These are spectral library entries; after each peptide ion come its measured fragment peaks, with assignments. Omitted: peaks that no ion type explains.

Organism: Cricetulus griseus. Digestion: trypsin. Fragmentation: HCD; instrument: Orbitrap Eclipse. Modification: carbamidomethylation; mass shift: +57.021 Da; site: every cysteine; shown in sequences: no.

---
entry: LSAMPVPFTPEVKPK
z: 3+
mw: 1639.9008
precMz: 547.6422
mz_array: [169.1340, 173.1289, 175.0904, 183.1133, 197.1290, 201.1240, 203.0854, 217.1343, 226.1557, 227.1033, 228.1714, 244.1664, 245.1293, 254.1507, 272.1614, 290.1179, 300.1387, 326.1723, 328.1692, 340.2118, 346.1774, 349.2171, 372.2621, 375.2077, 387.1714, 390.7361, 399.2073, 399.7412, 403.2026, 441.2513, 454.2675, 471.3306, 500.2555, 512.7970, 521.8023, 571.3344, 581.3139, 599.3244, 600.3746, 619.8632, 671.3426, 685.3835, 696.3776, 697.4265, 720.9020, 764.4138, 798.4747, 843.4458, 945.5436, 1024.5862, 1042.5959, 1141.6653, 1238.7180]
intensity_array: [29, 19, 5, 15, 22, 18, 4, 12, 4, 8, 5, 13, 17, 39, 25, 5, 7, 12, 13, 7, 24, 35, 7, 6, 4, 8, 4, 8, 9, 3, 12, 9, 7, 24, 97, 6, 5, 22, 6, 24, 5, 11, 4, 82, 4, 9, 28, 6, 12, 10, 100, 3, 13]
ann: ["int. PV-CO", "a2", "int. AM-CO", "b2-H2O", "int. PV", "b2", "int. AM", "int. PF-CO", "y2-H2O", "int. PE", "int. VK", "y2", "int. PF", "b3-H2O", "b3", "int. SAM", "int. AMP", "int. PEV", "int. MPV", "y6-H2O(2+)", "int. PFT", "y6(2+)", "y3", "a4", "int. SAMP", "y7-H2O(2+)", "int. AMPV", "y7(2+)", "b4", "int. PVPF", "int. PEVK", "y4", "b5", "y9-H2O(2+)", "y9(2+)", "y10(2+)", "b6-H2O", "b6", "y5", "y11(2+)", "int. PFTPEV", "y12(2+)", "b7", "y6", "y13(2+)", "y14(2+)", "y7", "b8", "y8", "y9-H2O", "y9", "y10", "y11"]
Match probability: 99%

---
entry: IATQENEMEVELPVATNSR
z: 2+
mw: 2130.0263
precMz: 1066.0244
mz_array: [175.1191, 185.1286, 230.1138, 244.0933, 258.1088, 262.1513, 268.1663, 286.1765, 355.1252, 359.1580, 372.1523, 373.1354, 375.1330, 376.1948, 396.2246, 430.1939, 477.2424, 504.1766, 543.2789, 548.2800, 640.2973, 647.3489, 657.3214, 726.3914, 727.3751, 744.4012, 768.3542, 769.3397, 786.3636, 857.4852, 900.3813, 917.4035, 968.5214, 986.5273, 1028.4365, 1029.4237, 1046.4467, 1085.5963, 1145.5184, 1196.6238, 1214.6383, 1257.5332, 1274.5598, 1345.6787, 1456.7083, 1474.7213, 1571.7452, 1588.7629, 1699.7975, 1717.8051]
intensity_array: [7, 5, 6, 2, 4, 2, 2, 2, 2, 5, 2, 3, 2, 6, 3, 4, 13, 3, 4, 18, 2, 3, 2, 3, 5, 100, 2, 5, 6, 30, 2, 3, 2, 42, 2, 2, 7, 31, 3, 4, 29, 2, 4, 30, 2, 14, 3, 21, 3, 13]
ann: ["y1", "b2", "int. TQ", "int. EN", "int. QE", "y2", "b3-H2O", "b3", "int. ENE-H2O", "int. TQE", "int. QEN", "int. ENE", "int. NEM", "y3", "b4-H2O", "int. ATQE", "y4", "int. ENEM", "b5", "y5", "b6-NH3", "y6", "b6", "y7-H2O", "y7-NH3", "y7", "b7-H2O", "b7-NH3", "b7", "y8", "b8-NH3", "b8", "y9-H2O", "y9", "b9-H2O", "b9-NH3", "b9", "y10", "b10", "y11-H2O", "y11", "b11-NH3", "b11", "y12", "y13-H2O", "y13", "y14-NH3", "y14", "y15-H2O", "y15"]
Match probability: 99%

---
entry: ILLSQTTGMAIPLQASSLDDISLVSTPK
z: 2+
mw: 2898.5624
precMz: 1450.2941
mz_array: [216.0979, 227.1753, 244.1655, 329.1814, 339.2028, 345.2125, 410.2417, 414.2355, 432.2454, 531.3158, 638.3895, 656.3962, 731.4295, 739.4330, 796.4561, 814.4699, 844.5147, 945.5086, 959.5423, 998.5349, 1016.5438, 1074.5757, 1129.6284, 1274.6801, 1361.7192, 1432.7544, 1543.7960, 1560.8186, 1752.9279, 1770.9492, 1884.0314, 1955.0529, 1956.0651]
intensity_array: [4, 9, 11, 5, 4, 5, 3, 3, 10, 8, 5, 5, 11, 4, 5, 5, 10, 9, 10, 13, 18, 6, 7, 5, 6, 13, 4, 5, 6, 100, 10, 6, 8]
ann: ["int. SQ", "b2", "y2", "int. LSQ", "int. PLQ", "y3", "int. PLQA", "y4-H2O", "y4", "y5", "b6-H2O", "b6", "y7", "b7-H2O", "b8-H2O", "b8", "y8", "b9", "y9", "b10-H2O", "b10", "y10", "b11", "y12", "y13", "y14", "y15-NH3", "y15", "y17-H2O", "y17", "y18", "y19", "y19 isotope"]
Match probability: 99%

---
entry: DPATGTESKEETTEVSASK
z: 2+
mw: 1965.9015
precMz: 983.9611
mz_array: [213.0871, 234.1449, 284.1242, 305.1823, 385.1728, 392.2145, 543.2422, 759.3192, 791.8762, 822.4211, 842.3996, 877.9162, 878.4193, 917.4441, 926.4437, 926.9462, 974.9514, 975.4537, 1080.5016, 1295.6333, 1582.7355, 1583.7500, 1683.7900]
intensity_array: [10, 10, 14, 14, 8, 28, 8, 6, 8, 7, 18, 8, 11, 13, 74, 100, 27, 40, 12, 8, 8, 10, 7]
ann: ["b2", "y2", "b3", "y3", "b4", "y4", "b6", "b8", "y15(2+)", "y8", "y16(2+)", "y17(2+)", "y17(2+) isotope", "y18-H2O(2+)", "y18(2+)", "y18(2+) isotope", "parent-H2O(2+)", "parent-NH3(2+)", "y10", "y12", "y15", "y15 isotope", "y16"]
Match probability: 99%